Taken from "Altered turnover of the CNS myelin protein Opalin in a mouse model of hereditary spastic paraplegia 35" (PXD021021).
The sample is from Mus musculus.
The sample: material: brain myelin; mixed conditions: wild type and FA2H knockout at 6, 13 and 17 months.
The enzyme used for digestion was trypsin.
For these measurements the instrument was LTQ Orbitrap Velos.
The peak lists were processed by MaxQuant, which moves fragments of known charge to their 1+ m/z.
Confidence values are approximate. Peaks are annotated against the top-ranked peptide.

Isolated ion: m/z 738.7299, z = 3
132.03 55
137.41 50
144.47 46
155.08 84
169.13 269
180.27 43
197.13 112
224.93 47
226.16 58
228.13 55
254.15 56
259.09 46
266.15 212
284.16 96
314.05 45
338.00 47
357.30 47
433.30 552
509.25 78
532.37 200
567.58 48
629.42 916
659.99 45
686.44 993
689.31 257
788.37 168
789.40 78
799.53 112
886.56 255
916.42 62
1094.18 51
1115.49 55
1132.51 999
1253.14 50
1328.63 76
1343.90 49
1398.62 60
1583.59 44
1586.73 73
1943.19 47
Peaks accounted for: 433.30 -> y2+ +GK(+229.16); 532.37 -> y3+ +V; 629.42 -> y4+ +P; 686.44 -> y5+ +G; 799.53 -> y6+ +I; 886.56 -> y7+ +S; 689.31 -> b6+; 788.37 -> b7+ +V; 916.42 -> b8+ +Q; 509.25 -> b9++ +T; 1132.51 -> b10+ +D; 1328.63 -> b12+ +PV; 1115.49 -> b10-NH3+; 155.08 -> int. GP; 169.13 -> int. PV-CO; 197.13 -> int. PV; 228.13 -> int. QV; 266.15 -> int. PVS-H2O; 284.16 -> int. PVS
Best match: RMSDAQVQTDPVSIGPVGK(+229.16)
Confidence: near certain
Bonds covered: 11 of 18
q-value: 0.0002
From protein: Breast carcinoma-amplified sequence 1 homolog (Bcas1, Q80YN3)
Residues: 613-631
Protein's organism: Mus musculus